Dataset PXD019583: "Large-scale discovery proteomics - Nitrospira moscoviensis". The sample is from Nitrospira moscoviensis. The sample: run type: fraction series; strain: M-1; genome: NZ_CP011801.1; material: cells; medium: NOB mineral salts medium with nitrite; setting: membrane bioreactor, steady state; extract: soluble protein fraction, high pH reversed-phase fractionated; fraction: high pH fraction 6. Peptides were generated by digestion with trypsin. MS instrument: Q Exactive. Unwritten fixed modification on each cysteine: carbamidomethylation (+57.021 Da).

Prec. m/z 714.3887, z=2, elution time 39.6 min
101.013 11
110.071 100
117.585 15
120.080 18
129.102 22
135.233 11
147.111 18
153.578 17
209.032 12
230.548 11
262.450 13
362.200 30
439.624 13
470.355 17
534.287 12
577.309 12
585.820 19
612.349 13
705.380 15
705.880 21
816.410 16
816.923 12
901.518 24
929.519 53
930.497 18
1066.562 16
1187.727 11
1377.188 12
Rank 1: RNEVLGFLHSQK, probability 90%
Precursor mass error: -3.7 ppm; Explained intensity: 61%; Backbone bonds with an ion: 5 of 11; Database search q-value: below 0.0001; Protein match: Methionine--tRNA ligase (metG, A0A0K2GGT8); Location: 189-200; Species: Nitrospira moscoviensis; Measured neutral mass: 1426.763 Da; Order taken from the database: R1-L5, G6-L8
Peaks accounted for: immonium H at 110.071, immonium F at 120.080, y1-H2O at 129.102, y1 at 147.111, y3 at 362.200, b10++ at 577.309, b5 at 612.349, prec-H2O++ at 705.380, prec-NH3++ at 705.880, a8 at 901.518, b8 at 929.519, b9 at 1066.562